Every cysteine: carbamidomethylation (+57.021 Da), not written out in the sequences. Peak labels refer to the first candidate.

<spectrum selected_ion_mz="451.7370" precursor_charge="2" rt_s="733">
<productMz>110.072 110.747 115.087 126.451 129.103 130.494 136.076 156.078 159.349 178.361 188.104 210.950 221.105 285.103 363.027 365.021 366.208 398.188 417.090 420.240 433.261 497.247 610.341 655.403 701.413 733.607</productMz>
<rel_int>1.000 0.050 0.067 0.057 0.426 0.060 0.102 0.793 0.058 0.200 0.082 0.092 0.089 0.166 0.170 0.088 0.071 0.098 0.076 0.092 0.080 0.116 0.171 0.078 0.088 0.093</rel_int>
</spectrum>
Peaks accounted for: y1 +H = 156.08 | b2 +HM[+15.9949] = 285.10 | b3 +I = 398.19 | b5 +VI = 610.34 | y6-64 = 701.41 | b2-64 = 221.11 | b4-64 = 433.26 | immonium H = 110.07
Suggested sequence: HM[+15.9949]IVIHH
Match confidence: 0.80
Runners-up: H[+15.9949]MIVIHH (0.15)
Localization is not certain.
Source protein: Semenogelin-2 (SEMG2, Q02383)
Residues: 124-130
Organism: Homo sapiens

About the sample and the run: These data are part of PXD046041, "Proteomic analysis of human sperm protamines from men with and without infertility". The sample material stems from Homo sapiens. Conditions of this sample: material: sperm; extract: acid-extracted protamines, gel bands of protamine 1 and 2. Peptides were produced with chymotrypsin as the protease. Spectra from Orbitrap Fusion Lumos.